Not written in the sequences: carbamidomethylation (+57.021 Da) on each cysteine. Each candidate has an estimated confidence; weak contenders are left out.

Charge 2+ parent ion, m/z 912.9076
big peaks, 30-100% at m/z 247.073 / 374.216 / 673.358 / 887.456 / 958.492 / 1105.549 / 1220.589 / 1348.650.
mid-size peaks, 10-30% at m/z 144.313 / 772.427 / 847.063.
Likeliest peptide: MDTEGADFADVLADAQR, secure
Precursor mass error: +0.6 ppm
Backbone bonds with an ion: 9 of 16
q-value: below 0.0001
Precursor neutral mass: 1823.801 Da
Peak annotations: y_11 1220.589, y_13 1348.650, y_9 958.492, y_10 1105.549, y_3 374.216, y_8 887.456, b_2 247.073, y_6 673.358, y_7 772.427

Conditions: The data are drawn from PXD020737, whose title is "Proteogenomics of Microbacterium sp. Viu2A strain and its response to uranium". Source organism: Microbacterium sp. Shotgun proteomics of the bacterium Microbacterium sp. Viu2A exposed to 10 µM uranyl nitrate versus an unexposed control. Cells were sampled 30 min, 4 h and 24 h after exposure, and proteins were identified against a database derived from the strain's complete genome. Experimental condition: strain: Viu2A. Digestion protease: trypsin. The instrument was Q Exactive HF.